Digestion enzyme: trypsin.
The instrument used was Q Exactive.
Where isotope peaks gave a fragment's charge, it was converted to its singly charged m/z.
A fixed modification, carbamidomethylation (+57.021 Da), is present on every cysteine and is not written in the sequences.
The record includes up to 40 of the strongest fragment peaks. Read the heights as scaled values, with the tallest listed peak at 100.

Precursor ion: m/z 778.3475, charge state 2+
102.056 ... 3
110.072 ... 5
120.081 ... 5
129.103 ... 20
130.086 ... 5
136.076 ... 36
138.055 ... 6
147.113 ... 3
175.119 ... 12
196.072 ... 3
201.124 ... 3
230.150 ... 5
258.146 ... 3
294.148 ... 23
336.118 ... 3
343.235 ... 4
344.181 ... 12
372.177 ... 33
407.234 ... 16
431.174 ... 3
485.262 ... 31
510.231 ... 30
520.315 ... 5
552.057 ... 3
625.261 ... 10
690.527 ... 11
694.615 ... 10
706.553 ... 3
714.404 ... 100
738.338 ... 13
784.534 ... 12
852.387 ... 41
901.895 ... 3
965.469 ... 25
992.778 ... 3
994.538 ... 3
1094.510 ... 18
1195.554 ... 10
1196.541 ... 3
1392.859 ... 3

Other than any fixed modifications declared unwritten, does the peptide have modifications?
No, nothing to report.

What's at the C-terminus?
R, arginine.

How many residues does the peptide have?
14 residues long.

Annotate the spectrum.
852.39 [y7] | 136.08 [imm Y] | 510.23 [y4] | 965.47 [y8] | 1094.51 [y9] | 738.34 [y6] | 344.18 [internal TEI] | 175.12 [y1] | 1195.55 [y10] | 625.26 [y5] | 336.12 [internal DGY] | 102.06 [imm E]

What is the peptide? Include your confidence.
GSSETEINLDGYDR 0.99

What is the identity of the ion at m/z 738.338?
The peak at m/z 738.338 is the ion y6, which here means the last 6 residues (LDGYDR), charge 1+.